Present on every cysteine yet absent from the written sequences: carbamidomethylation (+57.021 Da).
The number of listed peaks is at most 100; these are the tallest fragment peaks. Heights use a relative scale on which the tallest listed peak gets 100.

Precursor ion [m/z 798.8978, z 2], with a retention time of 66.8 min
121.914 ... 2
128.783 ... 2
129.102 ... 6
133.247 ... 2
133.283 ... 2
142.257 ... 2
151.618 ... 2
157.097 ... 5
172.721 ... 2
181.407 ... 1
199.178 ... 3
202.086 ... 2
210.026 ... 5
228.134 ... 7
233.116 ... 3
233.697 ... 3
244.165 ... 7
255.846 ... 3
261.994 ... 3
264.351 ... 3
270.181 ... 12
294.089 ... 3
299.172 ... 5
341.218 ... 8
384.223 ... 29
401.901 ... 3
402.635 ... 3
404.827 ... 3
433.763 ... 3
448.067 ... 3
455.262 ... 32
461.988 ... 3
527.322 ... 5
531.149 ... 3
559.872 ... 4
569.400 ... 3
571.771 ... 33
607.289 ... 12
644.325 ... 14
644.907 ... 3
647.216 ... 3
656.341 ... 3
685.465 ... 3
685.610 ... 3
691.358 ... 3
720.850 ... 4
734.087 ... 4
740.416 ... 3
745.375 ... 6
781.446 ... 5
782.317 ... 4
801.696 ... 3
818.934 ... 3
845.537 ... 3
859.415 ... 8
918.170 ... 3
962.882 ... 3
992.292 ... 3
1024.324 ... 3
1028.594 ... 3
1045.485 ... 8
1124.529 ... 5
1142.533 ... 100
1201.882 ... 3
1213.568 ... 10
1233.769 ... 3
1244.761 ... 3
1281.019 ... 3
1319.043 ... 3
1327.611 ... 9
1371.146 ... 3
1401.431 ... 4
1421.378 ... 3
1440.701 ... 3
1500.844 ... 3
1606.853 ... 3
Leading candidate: [Carbamyl]-LLNAPGENTPDSTPK [good]
Molecular formula: C67H109N19O26
Matched intensity: 65%
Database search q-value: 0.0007
Protein match: Excisionase family DNA binding protein (cbdbA1412, A0A916KNC0)
Organism: Dehalococcoides mccartyi
Observed mass: 1595.781 Da
Residues whose order the peaks leave open: G6-E7, P10-T13, P14-K15
Peaks accounted for: a1 at 129.10, b1 at 157.10, int(LN) at 228.13, y2 at 244.17, b2 at 270.18, int(LNA) at 299.17, b3 at 384.22, b4 at 455.26, y11++ at 571.77, y12++ at 607.29, y6 at 644.33, y14++ at 720.85, y7 at 745.38, y8 at 859.42, y10 at 1045.49, y11-H2O at 1124.53, y11 at 1142.53, y12 at 1213.57, y13 at 1327.61, y14 at 1440.70

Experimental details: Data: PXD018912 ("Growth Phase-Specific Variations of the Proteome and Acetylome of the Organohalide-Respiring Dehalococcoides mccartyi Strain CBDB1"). Sample source (organism): Dehalococcoides mccartyi CBDB1. Sample details: strain: CBDB1; material: cells; medium: carbonate-buffered synthetic medium with acetate, hydrogen and 1,2,3-trichlorobenzene. Protease used: trypsin.